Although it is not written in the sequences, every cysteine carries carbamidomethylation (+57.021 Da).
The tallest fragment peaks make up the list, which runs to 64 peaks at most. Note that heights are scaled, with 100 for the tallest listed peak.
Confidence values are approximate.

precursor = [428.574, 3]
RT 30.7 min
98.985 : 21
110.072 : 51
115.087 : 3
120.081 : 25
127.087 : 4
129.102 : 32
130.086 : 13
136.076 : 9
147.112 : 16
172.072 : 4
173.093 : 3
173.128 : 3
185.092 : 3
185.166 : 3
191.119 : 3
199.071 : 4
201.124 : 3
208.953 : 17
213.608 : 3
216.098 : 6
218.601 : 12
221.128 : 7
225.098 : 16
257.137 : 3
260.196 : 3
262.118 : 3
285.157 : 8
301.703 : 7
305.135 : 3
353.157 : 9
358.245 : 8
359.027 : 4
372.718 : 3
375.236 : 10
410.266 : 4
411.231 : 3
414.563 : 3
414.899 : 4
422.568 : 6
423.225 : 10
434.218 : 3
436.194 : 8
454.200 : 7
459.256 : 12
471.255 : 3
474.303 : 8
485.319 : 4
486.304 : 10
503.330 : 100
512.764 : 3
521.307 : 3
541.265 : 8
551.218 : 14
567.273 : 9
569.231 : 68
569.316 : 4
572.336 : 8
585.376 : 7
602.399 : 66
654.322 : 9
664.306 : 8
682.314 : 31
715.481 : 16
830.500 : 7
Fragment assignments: 147.11 = y1, 260.20 = y2, 503.33 = y4, 602.40 = y5, 301.70 = y5^2+, 715.48 = y6, 358.25 = y6^2+, 830.50 = y7, 225.10 = b2, 353.16 = b3, 454.20 = b4, 569.23 = b5, 682.31 = b6, 512.76 = b9^2+, 129.10 = y1-18, 130.09 = y1-17, 485.32 = y4-18, 486.30 = y4-17, 585.38 = y5-17, 521.31 = y9-18^2+, 436.19 = b4-18, 218.60 = b4-18^2+, 551.22 = b5-18, 664.31 = b6-18, 654.32 = a6, 422.57 = p-18^3+, 216.10 = int. SQ, 110.07 = immonium H
Proposed sequence: HSQTDLVSRLK
P(correct): 99%
Mods: none; Molecular formula: C54H94N18O18; Explained intensity: 71%; Organism: Homo sapiens; Neutral mass: 1282.700 Da; Residues the ladder does not order: H1-S2, S8-R9

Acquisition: Species sampled: Homo sapiens. Recorded for this sample: strain: U2OS; treatment: hydroxyurea; time: 2 h; extract: His10-SUMO-2 conjugate purification (denaturing). Protein digestion was performed with trypsin. Fragmented using HCD.